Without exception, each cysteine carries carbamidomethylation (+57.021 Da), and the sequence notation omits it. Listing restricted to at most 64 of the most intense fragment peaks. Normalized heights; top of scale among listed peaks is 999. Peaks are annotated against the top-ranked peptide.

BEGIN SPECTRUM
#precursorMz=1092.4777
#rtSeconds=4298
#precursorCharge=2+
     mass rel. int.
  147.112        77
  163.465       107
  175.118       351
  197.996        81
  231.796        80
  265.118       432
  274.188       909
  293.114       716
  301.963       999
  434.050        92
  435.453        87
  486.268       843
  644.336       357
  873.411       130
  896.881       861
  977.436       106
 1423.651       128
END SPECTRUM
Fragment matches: y1 175.118, y2 274.188, y4 486.268, y6 644.336, y8 873.411, y15++ 896.881, b2 293.114, a2 265.118
Interpretation: EYVPLCM(+15.99)ECLNDGTPDVR
Estimated confidence: 0.90
Could also be: nothing close
Modifications: oxidation on M7
Calculated monoisotopic mass: 2182.9333 Da
Mass error: +3.4 ppm
Share of listed intensity explained: 72%
Cleavages seen: 7 of 17
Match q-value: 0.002
Observed mass: 2182.941 Da
Stretches of unproven order: E1-Y2, P4-L10, N11-D12, G13-T14, P15-D16

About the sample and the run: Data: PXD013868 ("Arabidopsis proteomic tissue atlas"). The sample was sourced from Arabidopsis thaliana. Sample details: strain: Columbia-0; genotype: wild type. The digesting enzyme was trypsin. Tandem mass spectra were obtained on Q Exactive HF by means of HCD fragmentation.